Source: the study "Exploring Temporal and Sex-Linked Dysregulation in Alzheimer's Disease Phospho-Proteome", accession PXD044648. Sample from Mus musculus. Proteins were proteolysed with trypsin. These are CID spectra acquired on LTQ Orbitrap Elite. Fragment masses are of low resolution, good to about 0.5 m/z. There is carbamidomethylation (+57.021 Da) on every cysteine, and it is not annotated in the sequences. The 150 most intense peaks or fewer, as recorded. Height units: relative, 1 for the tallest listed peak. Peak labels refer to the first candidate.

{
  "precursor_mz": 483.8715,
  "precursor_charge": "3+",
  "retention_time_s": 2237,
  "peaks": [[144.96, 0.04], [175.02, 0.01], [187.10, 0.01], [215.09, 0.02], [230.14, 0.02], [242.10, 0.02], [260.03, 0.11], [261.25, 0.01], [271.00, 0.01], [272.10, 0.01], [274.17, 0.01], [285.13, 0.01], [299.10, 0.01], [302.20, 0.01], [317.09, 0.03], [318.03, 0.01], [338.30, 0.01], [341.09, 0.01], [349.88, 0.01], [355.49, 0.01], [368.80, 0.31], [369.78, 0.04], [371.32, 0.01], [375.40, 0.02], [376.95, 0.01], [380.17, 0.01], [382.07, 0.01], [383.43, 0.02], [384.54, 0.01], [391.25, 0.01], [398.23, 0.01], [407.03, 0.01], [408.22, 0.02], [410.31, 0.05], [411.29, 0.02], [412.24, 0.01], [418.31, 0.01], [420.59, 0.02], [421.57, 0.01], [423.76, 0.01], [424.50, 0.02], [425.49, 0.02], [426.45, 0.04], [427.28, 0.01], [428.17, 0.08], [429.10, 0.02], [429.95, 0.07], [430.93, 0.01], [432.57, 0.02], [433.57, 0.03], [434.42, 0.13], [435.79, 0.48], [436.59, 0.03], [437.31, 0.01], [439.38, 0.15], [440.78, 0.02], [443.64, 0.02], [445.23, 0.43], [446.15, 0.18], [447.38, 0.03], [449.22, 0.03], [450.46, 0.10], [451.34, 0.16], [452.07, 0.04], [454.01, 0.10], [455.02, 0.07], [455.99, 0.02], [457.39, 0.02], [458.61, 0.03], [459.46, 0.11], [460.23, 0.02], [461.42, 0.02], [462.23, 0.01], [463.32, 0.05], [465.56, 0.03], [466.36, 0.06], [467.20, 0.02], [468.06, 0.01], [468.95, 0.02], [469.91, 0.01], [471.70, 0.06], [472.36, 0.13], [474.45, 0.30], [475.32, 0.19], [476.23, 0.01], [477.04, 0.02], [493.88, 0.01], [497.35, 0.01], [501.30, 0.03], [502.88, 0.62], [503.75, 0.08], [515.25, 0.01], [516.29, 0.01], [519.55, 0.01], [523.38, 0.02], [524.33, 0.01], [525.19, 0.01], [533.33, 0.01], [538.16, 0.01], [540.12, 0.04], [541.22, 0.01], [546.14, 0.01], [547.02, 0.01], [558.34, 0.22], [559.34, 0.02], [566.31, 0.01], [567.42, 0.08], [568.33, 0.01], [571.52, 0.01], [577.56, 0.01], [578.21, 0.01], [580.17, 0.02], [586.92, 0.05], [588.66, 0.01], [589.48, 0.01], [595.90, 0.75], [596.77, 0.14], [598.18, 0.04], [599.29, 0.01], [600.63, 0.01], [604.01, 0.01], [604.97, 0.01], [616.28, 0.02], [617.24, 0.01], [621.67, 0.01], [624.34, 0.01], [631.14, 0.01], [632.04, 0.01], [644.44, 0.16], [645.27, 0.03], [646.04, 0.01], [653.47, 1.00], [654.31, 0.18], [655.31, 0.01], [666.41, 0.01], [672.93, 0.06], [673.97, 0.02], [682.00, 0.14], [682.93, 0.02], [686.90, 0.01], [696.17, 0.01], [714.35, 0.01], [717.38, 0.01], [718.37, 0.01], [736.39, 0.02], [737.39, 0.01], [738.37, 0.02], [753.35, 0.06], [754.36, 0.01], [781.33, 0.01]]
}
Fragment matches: {"144.96": "b2+", "242.10": "b3-H2O+", "260.03": "b3+", "317.09": "b4+", "368.80": "y6++", "410.31": "y7-H3PO4++", "428.17": "b5-H2O+", "429.10": "b5-H2O+ M+1", "450.46": "y7-H2O++", "451.34": "precursor-H3PO4+++", "454.01": "y8-H3PO4++", "459.46": "y7++", "502.88": "y8++", "558.34": "y9-H2O++", "567.42": "y9++", "595.90": "y10++", "644.44": "y11-H2O++", "653.47": "y11++", "682.00": "y12++", "736.39": "y6+", "737.39": "y6+ M+1"}
Possible identities:
#1 SGDGEST[Phospho]PVEHVR [95%]
PTMs: phosphorylation on T7
Monoisotopic mass: 1448.5933 Da
Precursor error: -0.4 ppm
Share of listed intensity explained: 48%
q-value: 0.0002
Protein match: Cytoplasmic FMR1-interacting protein 1 (Cyfip1, Q7TMB8)
Location: 1228-1240
Taxon: Mus musculus
Order not shown by the fragments: P8-R13